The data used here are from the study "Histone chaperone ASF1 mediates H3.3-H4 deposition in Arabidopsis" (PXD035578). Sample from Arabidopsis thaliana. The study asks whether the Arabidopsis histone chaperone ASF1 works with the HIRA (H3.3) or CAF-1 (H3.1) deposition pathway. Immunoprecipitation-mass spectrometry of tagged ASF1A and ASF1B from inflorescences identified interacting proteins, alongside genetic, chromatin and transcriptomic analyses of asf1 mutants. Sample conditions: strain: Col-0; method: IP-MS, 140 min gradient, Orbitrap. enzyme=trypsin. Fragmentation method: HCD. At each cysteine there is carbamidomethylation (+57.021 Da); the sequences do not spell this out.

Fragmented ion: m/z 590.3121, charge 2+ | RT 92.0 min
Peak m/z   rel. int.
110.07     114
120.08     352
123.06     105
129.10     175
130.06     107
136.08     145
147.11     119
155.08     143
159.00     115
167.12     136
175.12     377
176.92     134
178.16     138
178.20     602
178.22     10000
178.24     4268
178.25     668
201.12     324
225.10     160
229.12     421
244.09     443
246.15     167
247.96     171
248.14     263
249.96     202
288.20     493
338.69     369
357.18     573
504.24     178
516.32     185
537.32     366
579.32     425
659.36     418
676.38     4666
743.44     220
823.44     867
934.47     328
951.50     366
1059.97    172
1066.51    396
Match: LDQFPGFSIR, very high, 99%
Mods: none
Molecular formula: C55H82N14O15
Error: +1.0 ppm
Cleavages seen: 6 of 9
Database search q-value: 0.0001
Order not fixed by the main ion series: L1-D2, G6-S8
What each peak is: 676.38 -> y6, 823.44 -> y7, 357.18 -> b3, 288.20 -> y2, 579.32 -> y5, 229.12 -> b2, 659.36 -> y6-NH3, 175.12 -> y1, 338.69 -> y6^2+, 951.50 -> y8, 120.08 -> imm. F, 934.47 -> y8-NH3, 201.12 -> a2, 504.24 -> b4